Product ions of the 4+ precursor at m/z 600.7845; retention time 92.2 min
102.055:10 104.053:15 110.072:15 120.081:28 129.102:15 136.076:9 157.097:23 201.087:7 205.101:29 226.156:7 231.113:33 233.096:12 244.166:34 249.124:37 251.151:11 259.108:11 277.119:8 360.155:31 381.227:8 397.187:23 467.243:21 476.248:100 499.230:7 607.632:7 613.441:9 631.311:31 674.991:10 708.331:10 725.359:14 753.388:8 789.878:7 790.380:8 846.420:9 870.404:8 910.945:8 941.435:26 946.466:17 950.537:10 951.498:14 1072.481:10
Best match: EFTMAEIEHFVDPTEKDHPK
Probability: 0.99
Precursor error: -0.6 ppm | Backbone bonds with an ion: 11 of 19 | From protein: Glycine--tRNA ligase (Gars1, Q9CZD3) | Location: 335-354 | Order not fixed by the main ion series: E1-F2, H9-D12, P13-T14, E15-D17, P19-K20
Matched peaks: 102.055 (a1) | 104.053 (immonium M) | 110.072 (immonium H) | 120.081 (immonium F) | 129.102 (y1-H2O) | 201.087 (int. AE) | 205.101 (int. TM-CO) | 226.156 (y2-H2O) | 233.096 (int. TM) | 244.166 (y2) | 249.124 (a2) | 259.108 (b2-H2O) | 277.119 (b2) | 360.155 (b3-H2O) | 381.227 (y3) | 467.243 (y8-H2O++) | 476.248 (y8++) | 499.230 (int. HFVD) | 607.632 (y15+++) | 631.311 (y16+++) | 674.991 (y17+++) | 708.331 (int. PTEKDH) | 725.359 (y12++) | 753.388 (y6) | 789.878 (y13++) | 790.380 (y13++ M+1) | 846.420 (y14++) | 910.945 (y15++) | 946.466 (y16++) | 951.498 (y8)

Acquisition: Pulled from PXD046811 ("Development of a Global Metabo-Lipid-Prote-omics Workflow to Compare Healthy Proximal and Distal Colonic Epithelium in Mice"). Sample: Mus musculus. Sample details: genotype: wild type; health: healthy. For digestion, trypsin was used. Peptides were fragmented with HCD and the spectra were recorded on Q Exactive HF-X.